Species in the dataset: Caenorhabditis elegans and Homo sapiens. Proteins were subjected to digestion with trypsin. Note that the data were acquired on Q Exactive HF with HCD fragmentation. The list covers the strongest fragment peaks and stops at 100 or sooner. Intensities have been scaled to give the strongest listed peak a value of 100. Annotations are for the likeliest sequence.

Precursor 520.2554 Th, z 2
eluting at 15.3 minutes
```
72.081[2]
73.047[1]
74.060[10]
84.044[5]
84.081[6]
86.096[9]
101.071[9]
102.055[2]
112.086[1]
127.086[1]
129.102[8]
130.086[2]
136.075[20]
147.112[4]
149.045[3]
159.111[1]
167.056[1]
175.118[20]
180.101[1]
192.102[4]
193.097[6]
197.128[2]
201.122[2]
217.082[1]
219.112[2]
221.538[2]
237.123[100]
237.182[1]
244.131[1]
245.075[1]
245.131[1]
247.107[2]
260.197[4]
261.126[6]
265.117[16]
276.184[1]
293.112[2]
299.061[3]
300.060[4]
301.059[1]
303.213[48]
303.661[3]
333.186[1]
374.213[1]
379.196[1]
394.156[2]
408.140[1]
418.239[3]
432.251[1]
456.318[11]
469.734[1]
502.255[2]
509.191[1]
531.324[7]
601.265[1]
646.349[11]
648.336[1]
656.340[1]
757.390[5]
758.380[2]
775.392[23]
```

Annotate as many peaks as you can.
74.060 (a1); 84.044 (immonium E-18); 84.081 (immonium K-17); 86.096 (immonium L/I); 102.055 (immonium E); 112.086 (immonium R-17); 136.075 (immonium Y); 175.118 (y1); 217.082 (internal ED-28); 237.123 (a2); 244.131 (internal DK); 245.075 (internal ED); 247.107 (b2-18); 265.117 (b2); 293.112 (internal YE); 303.213 (y2); 379.196 (y6-18(2+)); 394.156 (b3); 408.140 (internal YED); 418.239 (y3); 469.734 (y7(2+)); 509.191 (b4); 531.324 (y4); 646.349 (y5); 775.392 (y6)

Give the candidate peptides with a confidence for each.
TYEDIDKR
Confidence: very high, 99%
Alternative assignments: n/a

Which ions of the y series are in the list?
y1, y2, y3, y4, y5, y6 and y7.

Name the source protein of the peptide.
Small ribosomal subunit protein mS22 (MRPS22, P82650, Homo sapiens), residues 249 to 256.

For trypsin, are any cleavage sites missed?
1 (after K7).